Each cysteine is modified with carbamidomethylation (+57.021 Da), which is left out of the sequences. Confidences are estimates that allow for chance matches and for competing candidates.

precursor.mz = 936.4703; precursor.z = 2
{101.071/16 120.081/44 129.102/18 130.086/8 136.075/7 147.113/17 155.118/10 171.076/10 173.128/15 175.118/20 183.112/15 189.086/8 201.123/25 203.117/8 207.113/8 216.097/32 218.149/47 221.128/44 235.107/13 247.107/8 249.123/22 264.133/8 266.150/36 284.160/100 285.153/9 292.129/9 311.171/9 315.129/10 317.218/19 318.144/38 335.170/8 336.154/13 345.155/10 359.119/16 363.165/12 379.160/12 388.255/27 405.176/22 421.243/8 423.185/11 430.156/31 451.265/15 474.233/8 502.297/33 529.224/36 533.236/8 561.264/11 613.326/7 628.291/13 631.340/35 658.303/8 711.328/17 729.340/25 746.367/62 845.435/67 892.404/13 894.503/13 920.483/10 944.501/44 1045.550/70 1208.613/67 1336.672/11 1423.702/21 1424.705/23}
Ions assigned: y1 = 147.113, y2 = 218.149, y3 = 317.218, y4 = 388.255, y5 = 502.297, y6 = 631.340, y7 = 746.367, y8 = 845.435, y9 = 944.501, y10 = 1045.550, y11 = 1208.613, y12 = 1336.672, y13 = 1423.702, b2 = 201.123, y1-H2O = 129.102, y1-NH3 = 130.086, y6-H2O = 613.326, y7-NH3 = 729.340, b2-H2O = 183.112, b3-H2O = 284.160, a2 = 173.128, int ST-H2O = 171.076, int ST = 189.086, int FS-CO = 207.113, int SQ = 216.097, int TF-CO = 221.128, int FS = 235.107, int TF = 249.123, int QY-CO = 264.133, int NAV = 285.153, int QY = 292.129, int ENA = 315.129, int STF-H2O = 318.144, int STF = 336.154, int FSQ-H2O = 345.155, int DEN = 359.119, int FSQ = 363.165, int SQY = 379.160, int STFS = 423.185, int DENA = 430.156, imm(Q) = 101.071, imm(F) = 120.081, imm(Y) = 136.075, y13 iso1 = 1424.705
Sequence: ISTFSQYTVVDENAVAK
Estimated confidence: 0.99
Modified residues: none | Formula: C83H130N20O29 | Calculated mass: 1870.9313 Da | Protein match: Alcohol dehydrogenase 1A (ADH1A, P07327) | Order not shown by the fragments: I1-S2, T3-F4

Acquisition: Derived from Homo sapiens. Experimental condition: clinical group: histologically normal; time: adult; material: liver; extract: basic reversed-phase peptide fractionation; method: basic reversed-phase fractionation, LTQ Orbitrap Velos; fraction: 11. Precursor fragmentation: HCD.